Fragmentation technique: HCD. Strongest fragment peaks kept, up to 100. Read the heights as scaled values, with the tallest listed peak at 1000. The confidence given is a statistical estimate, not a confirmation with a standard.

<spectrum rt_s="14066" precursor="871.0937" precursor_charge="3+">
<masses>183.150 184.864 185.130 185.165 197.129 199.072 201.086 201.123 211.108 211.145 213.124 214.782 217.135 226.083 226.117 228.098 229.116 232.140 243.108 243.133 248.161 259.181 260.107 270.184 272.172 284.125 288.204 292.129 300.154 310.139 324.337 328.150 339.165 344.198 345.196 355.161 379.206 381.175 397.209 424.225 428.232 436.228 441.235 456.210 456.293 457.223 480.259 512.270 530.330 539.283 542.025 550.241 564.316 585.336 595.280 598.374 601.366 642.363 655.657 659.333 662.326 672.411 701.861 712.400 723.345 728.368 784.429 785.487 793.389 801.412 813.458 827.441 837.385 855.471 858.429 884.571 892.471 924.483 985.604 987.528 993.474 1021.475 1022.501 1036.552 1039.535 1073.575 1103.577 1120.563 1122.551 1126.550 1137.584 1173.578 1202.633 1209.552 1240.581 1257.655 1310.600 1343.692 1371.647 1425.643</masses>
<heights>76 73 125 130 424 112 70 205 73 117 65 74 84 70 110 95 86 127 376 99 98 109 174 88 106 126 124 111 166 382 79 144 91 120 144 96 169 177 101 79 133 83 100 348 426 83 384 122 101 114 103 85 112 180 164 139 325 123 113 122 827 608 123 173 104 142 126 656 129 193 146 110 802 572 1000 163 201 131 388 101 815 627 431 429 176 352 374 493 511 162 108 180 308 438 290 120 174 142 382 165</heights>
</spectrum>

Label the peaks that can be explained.
y2: 232.140
y3: 379.206
y4: 480.259
y5: 595.280
y6: 723.345
y7: 837.385
y9: 993.474
y11: 1209.552
y12: 1310.600
y13: 1425.643
b2: 197.129
b3: 344.198
b7: 784.429
b8: 855.471
b10: 1073.575
int. ALD: 300.154
int. PTE-H2O: 310.139
int. PTE: 328.150
int. PTEL: 441.235
int. PTELA: 512.270

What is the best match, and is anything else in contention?
PVFPTELAFALDTSEGVNQDTFGR (high)